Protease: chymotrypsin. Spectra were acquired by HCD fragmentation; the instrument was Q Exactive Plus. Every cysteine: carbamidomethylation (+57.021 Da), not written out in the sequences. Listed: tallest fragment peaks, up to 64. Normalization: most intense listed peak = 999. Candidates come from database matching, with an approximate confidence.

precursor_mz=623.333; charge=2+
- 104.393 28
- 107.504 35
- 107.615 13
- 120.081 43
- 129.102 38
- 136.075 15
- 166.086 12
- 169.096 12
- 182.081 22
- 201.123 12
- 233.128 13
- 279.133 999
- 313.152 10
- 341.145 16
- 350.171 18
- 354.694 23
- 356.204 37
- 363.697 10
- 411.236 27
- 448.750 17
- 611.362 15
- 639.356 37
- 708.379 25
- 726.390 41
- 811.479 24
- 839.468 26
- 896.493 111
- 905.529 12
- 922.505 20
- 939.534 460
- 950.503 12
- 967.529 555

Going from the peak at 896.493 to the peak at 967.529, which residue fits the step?
For a gap of 71.036, the match is alanine (A), with residue mass 71.037.

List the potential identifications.
* RAQPSVSLGAPY, 0.99

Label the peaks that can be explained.
imm. Y (136.075) | int AP (169.096) | y1 (182.081) | int SL (201.123) | y2 (279.133) | int QPS (313.152) | y3 (350.171) | b7-H2O 2+ (354.694) | b3 (356.204) | b7 2+ (363.697) | b8-H2O 2+ (411.236) | b9 2+ (448.750) | a6 (611.362) | b6 (639.356) | b7-H2O (708.379) | b7 (726.390) | a8 (811.479) | b8 (839.468) | b9 (896.493) | a10 (939.534) | b10-NH3 (950.503) | b10 (967.529)